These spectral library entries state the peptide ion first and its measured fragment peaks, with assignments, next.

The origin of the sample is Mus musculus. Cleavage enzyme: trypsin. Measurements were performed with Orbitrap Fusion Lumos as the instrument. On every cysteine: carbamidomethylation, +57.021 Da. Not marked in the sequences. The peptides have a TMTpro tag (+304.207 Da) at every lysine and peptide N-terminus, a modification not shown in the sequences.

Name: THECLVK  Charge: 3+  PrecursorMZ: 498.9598
110.072 100 "Imm-H"
451.322 80 "y1"
258.167 52
272.167 44 "b2^2"
550.390 42 "y2"
336.688 36 "b3^2"
230.171 36
543.328 36 "b2"
406.264 36 "b1"
371.199 34
402.707 34
305.216 32 "whole tag"
175.120 26
102.055 25 "Imm-E"
416.706 24 "b4^2"
433.281 21
841.551 21
840.553 15
672.367 15 "b3"
362.240 15
663.472 12 "y3"
832.393 11 "b4"
1279.698 11
1258.786 11
416.057 10
135.501 10
154.152 10
170.600 9
Reliability: very strong, 99%

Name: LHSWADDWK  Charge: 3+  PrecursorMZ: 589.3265
159.092 100 "Imm-W"
418.300 86 "b1"
110.072 76 "Imm-H"
451.322 47 "y1"
278.183 46 "b2^2"
321.700 33 "b3^2"
555.359 31 "b2"
141.103 29
642.391 27 "b3"
878.442 25
637.403 23 "y2"
390.306 23 "a1"
305.216 22 "whole tag"
400.233 21
264.186 17
312.694 17 "b3-H2O^2"
230.172 13
527.365 13 "a2"
867.460 12 "y4"
246.125 12 "SW-CO internal"
274.119 12 "SW internal"
624.382 11 "b3-H2O"
272.176 11
752.428 11 "y3"
307.703 10
391.736 10
187.089 9
298.695 9
614.400 8 "a3"
938.499 7 "y5"
678.324 7
225.099 7 "HS internal"
400.743 6
170.061 6
136.077 6
791.406 5
175.120 5
388.290 5
1064.523 5
414.740 5 "b4^2"
515.263 5
312.166 4
255.147 4
341.208 4
417.299 4
300.176 4
115.051 3
441.254 3 "b5-H2O^2"
507.769 3 "b6^2"
120.081 3
179.094 3
322.244 2
248.195 2
347.205 2
310.693 2 "y2-NH3^2"
350.210 2
565.790 2
405.728 2 "b4-H2O^2"
258.123 2 "WA internal"
173.150 2
975.472 2
365.172 2
251.151 2
1014.531 2 "b6"
256.108 2 "SW-H2O internal"
356.128 2
850.453 2
211.088 2
1130.567 2
471.153 2
792.425 2
252.760 2
113.108 2
699.417 2
598.385 2
323.226 2
151.096 2
311.188 2
304.231 2
201.124 2
273.183 2
612.383 2
107.364 2
373.155 2 "WAD internal"
270.147 2
296.208 2
102.055 2
256.190 2
195.093 2
119.626 2
Reliability: very strong, 99%

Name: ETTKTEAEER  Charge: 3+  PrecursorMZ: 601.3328
1045.660 100
823.937 37
1491.750 34
304.163 34 "y2"
175.120 31 "y1"
1493.748 30
230.171 30
1046.621 24
1489.727 21
1479.717 16
504.240 15 "y4"
823.430 15
609.388 13
581.398 12
1475.740 12
649.881 11 "b6^2"
376.163 10
593.396 9
1474.737 9
820.933 9
821.422 8
434.260 8 "b1"
972.607 8
534.834 8 "b4^2"
305.219 7 "whole tag"
1417.710 7
1473.741 7
680.431 7
1447.712 7
897.568 6
723.471 6
1472.733 6
815.428 6
451.325 6
323.228 5
1343.670 5
522.360 5
685.386 5
116.071 5
1519.754 5
388.289 5
751.478 5
1027.648 5
592.840 5
174.154 5
633.298 5
112.088 5 "Imm-R-NH3"
814.937 5
1196.626 4
801.935 4
158.094 4 "y1-NH3"
1214.635 4
734.338 4 "y6"
173.151 4
1517.708 4
1073.656 4
906.497 4
161.959 4
1462.689 4
1368.754 4 "y9"
1400.675 4
592.336 4
585.357 3 "b5^2"
535.311 3 "b2"
291.366 3
151.041 3
Reliability: very strong, 99%

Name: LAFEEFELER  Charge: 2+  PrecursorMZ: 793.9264
1432.730 100
1431.729 77
175.119 62 "y1"
120.081 49 "Imm-F"
1426.703 29
451.320 29
1170.563 27
418.307 26 "b1"
305.217 24 "whole tag"
230.171 22
694.361 20
1415.712 20
417.248 19 "y3"
895.502 19
693.358 19 "y5"
1414.701 16
823.415 16
110.072 15
822.412 14 "y6"
564.409 14
102.056 13 "Imm-E"
489.340 13 "b2"
894.496 11 "b5"
636.405 11 "b3"
1358.675 11
390.305 10 "a1"
766.460 10
1283.633 10
406.166 9 "FEE internal"
765.448 9 "b4"
1171.622 8
1169.547 8 "y9"
277.119 8
1430.748 8
136.076 7
1099.509 7
116.071 7
548.378 7
112.088 7 "Imm-R-NH3"
1413.708 7
388.155 6 "FEE-H2O internal"
175.158 6
218.175 6
252.099 6
308.505 6
158.093 5 "y1-NH3"
200.353 5
451.250 5
119.073 5
112.677 5
348.157 5 "AFE internal"
Reliability: very strong, 99%